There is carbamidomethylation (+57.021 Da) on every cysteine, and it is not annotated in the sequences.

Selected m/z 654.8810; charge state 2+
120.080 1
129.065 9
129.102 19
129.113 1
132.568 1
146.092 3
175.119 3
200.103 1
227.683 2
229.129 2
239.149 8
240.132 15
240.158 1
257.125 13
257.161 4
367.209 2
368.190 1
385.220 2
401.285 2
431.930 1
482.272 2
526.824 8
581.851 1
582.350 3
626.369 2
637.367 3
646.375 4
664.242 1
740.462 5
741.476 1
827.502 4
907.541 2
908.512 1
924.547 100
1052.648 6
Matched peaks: b2 (129.065), immonium R (129.113), y1 (175.119), internal-AQ (200.103), a3 (229.129), b3 (257.125), internal-QK (257.161), b4-H2O (367.209), b4-NH3 (368.190), b4 (385.220), y3 (401.285), b5 (482.272), y9²⁺ (526.824), y10-H2O²⁺ (581.851), y10-NH3²⁺ (582.350), y11²⁺ (626.369), prec-NH3²⁺ (646.375), y6 (740.462), y7 (827.502), y8-NH3 (907.541), y8 (924.547), y9 (1052.648)
Candidate: GAQKPSPLELIR (confident, 99%)
Mods: none; Theoretical neutral mass: 1307.7561 Da; Precursor mass error: -6.6 ppm; Matched intensity: 75%; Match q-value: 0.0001; Source protein: Putative monooxygenase p33MONOX (KIAA1191, Q96A73); Location: 246-257; Taxon: Homo sapiens; Order not shown by the fragments: P7-E9

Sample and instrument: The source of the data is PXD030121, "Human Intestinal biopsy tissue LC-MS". The specimen is from Homo sapiens. Sample details: material: colon biopsy tissue; clinical group: severe ulcerative colitis; treatment: none (no infliximab history). Proteins were proteolysed with trypsin. Fragmentation by HCD; spectra measured on Orbitrap Exploris 480.